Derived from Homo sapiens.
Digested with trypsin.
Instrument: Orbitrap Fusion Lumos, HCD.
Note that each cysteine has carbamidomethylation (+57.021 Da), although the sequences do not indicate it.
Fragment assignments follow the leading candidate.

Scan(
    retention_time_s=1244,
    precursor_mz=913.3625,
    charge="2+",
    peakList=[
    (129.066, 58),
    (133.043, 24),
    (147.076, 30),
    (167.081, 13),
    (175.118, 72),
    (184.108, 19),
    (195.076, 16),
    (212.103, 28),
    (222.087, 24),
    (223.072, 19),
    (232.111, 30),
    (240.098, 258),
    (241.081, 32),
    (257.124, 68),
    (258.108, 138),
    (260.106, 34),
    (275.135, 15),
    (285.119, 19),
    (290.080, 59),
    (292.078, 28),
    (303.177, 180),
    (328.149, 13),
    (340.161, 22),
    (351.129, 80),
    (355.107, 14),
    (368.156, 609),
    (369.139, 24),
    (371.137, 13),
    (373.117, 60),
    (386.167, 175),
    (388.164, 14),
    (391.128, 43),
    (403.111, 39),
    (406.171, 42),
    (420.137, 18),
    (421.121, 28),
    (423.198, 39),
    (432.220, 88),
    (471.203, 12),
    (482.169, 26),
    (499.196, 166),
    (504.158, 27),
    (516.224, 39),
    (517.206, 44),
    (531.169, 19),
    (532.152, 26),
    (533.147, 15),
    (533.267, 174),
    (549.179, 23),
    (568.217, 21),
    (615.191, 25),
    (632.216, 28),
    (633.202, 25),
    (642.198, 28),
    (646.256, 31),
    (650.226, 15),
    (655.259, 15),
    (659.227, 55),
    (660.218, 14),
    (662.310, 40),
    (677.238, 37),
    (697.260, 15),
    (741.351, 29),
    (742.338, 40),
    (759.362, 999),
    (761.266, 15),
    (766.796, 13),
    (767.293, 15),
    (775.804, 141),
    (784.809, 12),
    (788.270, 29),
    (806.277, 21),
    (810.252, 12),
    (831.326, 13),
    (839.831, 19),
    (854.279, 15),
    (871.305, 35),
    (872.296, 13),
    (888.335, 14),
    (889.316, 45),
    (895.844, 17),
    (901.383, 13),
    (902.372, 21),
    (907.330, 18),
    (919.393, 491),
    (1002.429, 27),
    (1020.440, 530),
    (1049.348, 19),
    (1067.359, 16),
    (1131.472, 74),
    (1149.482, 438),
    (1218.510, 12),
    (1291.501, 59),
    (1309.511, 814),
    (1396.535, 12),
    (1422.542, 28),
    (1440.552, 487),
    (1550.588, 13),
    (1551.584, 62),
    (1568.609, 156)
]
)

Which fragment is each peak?
133.04 [Imm-C(cam)] | 175.12 [y1] | 232.11 [int(QM-CO)] | 240.10 [b2-H2O] | 241.08 [b2-NH3] | 257.12 [int(QQ)] | 258.11 [b2] | 260.11 [int(QM)] | 290.08 [int(CE)] | 292.08 [int(MC)] | 303.18 [y2] | 328.15 [int(PET)] | 368.16 [b3-H2O] | 369.14 [b3-NH3] | 373.12 [int(CET-H2O)] | 386.17 [b3] | 388.16 [int(QQM)] | 391.13 [int(CET)] | 403.11 [int(MCE-H2O)] | 420.14 [int(QMC)] | 421.12 [int(MCE)] | 432.22 [y3] | 499.20 [b4-H2O] | 517.21 [b4] | 533.27 [y4] | 549.18 [int(QMCE)] | 646.26 [y10-H2O 2+] | 655.26 [y10 2+] | 659.23 [b5-H2O] | 662.31 [y5] | 677.24 [b5] | 741.35 [y6-H2O] | 742.34 [y6-NH3] | 759.36 [y6] | 775.80 [y12-H2O 2+] | 784.81 [y12 2+] | 788.27 [b6-H2O] | 806.28 [b6] | 839.83 [y13-H2O 2+] | 889.32 [b7-H2O] | 901.38 [y7-H2O] | 902.37 [y7-NH3] | 907.33 [b7] | 919.39 [y7] | 1002.43 [y8-H2O] | 1020.44 [y8] | 1049.35 [b8-H2O] | 1067.36 [b8] | 1131.47 [y9-H2O] | 1149.48 [y9] | 1291.50 [y10-H2O] | 1309.51 [y10] | 1422.54 [y11-H2O] | 1440.55 [y11] | 1550.59 [y12-H2O] | 1551.58 [y12-NH3] | 1568.61 [y12]

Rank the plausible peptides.
EQQMCETCPETEQR (99%)

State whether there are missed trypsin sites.
No.

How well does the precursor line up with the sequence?
The theoretical m/z is 913.3611, which gives an error of +1.5 ppm.

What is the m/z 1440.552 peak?
What appears at m/z 1440.552 is y11, namely the last 11 residues (MCETCPETEQR), charge 1+.